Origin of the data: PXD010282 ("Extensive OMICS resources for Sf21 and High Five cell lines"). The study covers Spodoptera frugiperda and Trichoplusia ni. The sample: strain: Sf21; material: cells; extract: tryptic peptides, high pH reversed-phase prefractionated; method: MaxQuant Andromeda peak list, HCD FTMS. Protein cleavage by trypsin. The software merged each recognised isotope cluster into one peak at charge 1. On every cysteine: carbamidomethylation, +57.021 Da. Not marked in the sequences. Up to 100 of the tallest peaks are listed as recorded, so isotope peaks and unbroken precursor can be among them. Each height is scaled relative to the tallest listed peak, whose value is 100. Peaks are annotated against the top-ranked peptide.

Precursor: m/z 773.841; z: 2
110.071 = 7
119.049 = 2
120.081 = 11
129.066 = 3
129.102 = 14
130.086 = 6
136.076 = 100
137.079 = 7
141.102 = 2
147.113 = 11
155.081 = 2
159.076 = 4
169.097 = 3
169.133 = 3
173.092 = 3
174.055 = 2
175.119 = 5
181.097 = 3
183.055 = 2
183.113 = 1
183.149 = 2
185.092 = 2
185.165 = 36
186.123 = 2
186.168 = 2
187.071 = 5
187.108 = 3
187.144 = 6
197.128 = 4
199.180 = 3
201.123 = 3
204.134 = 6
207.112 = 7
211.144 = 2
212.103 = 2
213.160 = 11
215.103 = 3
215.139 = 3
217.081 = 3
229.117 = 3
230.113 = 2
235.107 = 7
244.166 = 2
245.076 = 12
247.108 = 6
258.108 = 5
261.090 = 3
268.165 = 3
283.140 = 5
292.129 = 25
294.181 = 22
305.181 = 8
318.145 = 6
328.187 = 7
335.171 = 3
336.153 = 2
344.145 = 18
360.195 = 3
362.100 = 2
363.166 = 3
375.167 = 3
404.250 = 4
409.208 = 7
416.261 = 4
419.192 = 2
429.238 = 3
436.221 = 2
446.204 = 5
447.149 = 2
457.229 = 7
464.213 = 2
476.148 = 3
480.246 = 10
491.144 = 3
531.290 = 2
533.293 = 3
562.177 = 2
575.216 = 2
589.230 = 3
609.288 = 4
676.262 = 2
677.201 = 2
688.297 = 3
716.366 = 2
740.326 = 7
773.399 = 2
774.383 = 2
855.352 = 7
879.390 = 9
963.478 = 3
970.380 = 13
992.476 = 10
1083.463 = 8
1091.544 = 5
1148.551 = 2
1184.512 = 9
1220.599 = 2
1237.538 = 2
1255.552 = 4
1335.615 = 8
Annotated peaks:
- 147.113: y1
- 294.181: y2
- 409.208: y3
- 480.246: y4
- 609.288: y5
- 740.326: y6
- 855.352: y7
- 970.380: y8
- 1083.463: y9
- 1184.512: y10
- 1255.552: y11
- 129.066: b2
- 292.129: b3
- 363.166: b4
- 464.213: b5
- 129.102: y1-H2O
- 130.086: y1-NH3
- 1237.538: y11-H2O
- 446.204: b5-H2O
- 335.171: a4
- 436.221: a5
- 155.081: internal AT-H2O
- 159.076: internal AD-CO
- 173.092: internal AT
- 187.071: internal AD
- 187.144: internal TI-CO
- 197.128: internal TI-H2O
- 201.123: internal ID-CO
- 207.112: internal AY-CO
- 215.139: internal TI
- 229.117: internal ID
- 235.107: internal AY
- 261.090: internal ME
- 318.145: internal YAT-H2O
- 336.153: internal YAT
- 344.145: internal IDD
- 362.100: internal DDM
- 491.144: internal DDME
- 120.081: imm F
- 136.076: imm Y
- 137.079: imm Y isotope
Potential peptides:
#1 GAYATIDDMEADFK, probability 0.99
PTMs: none; Theoretical neutral mass: 1545.6657 Da; Bonds covered: 12 of 13; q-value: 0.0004; Neutral mass: 1545.667 Da